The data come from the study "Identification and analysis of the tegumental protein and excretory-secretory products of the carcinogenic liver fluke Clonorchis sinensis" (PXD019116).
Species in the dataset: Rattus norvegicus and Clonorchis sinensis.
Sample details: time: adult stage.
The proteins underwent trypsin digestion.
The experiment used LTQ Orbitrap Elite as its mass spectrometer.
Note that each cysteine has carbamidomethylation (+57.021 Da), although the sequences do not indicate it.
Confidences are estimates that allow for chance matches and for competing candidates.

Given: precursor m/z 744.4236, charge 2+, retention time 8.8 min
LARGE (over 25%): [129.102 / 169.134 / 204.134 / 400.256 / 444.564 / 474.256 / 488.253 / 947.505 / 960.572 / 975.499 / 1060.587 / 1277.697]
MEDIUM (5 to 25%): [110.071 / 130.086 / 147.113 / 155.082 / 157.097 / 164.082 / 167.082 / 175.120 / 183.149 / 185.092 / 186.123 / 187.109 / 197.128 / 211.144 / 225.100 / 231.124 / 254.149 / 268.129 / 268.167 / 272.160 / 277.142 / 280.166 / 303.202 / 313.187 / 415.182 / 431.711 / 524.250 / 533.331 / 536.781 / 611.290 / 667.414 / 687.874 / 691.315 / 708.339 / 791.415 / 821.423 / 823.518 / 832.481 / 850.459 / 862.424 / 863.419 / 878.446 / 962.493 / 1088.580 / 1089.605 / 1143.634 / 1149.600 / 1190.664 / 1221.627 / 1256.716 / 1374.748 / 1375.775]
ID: LPSTEHRPGIPVGK
Certainty: 0.99
Next best: none
Formula: C66H110N20O19; Theoretical neutral mass: 1486.8256 Da; Mass error: +4.7 ppm; Backbone bonds with an ion: 11 of 13; Peptide ends: one end was not made by the enzyme
What each peak is: y1 at 147.113 | y2 at 204.134 | y3 at 303.202 | y4 at 400.256 | y7 at 667.414 | y8 at 823.518 | y9 at 960.572 | y11 at 1190.664 | y12 at 1277.697 | y13 at 1374.748 | y13 2+ at 687.874 | b2 at 211.144 | b7 at 821.423 | b9 at 975.499 | b9 2+ at 488.253 | b10 at 1088.580 | y1-H2O at 129.102 | y1-NH3 at 130.086 | y2-H2O at 186.123 | y2-NH3 at 187.109 | b3-H2O at 280.166 | a2 at 183.149 | a9 at 947.505 | a10 at 1060.587 | internal PG at 155.082 | internal VG at 157.097 | internal PS-H2O at 167.082 | internal PV-CO at 169.134 | internal PS at 185.092 | internal PV at 197.128 | internal PVG at 254.149 | internal PGI at 268.167 | internal PSTE at 415.182 | internal PSTEHR at 708.339 | imm(H) at 110.071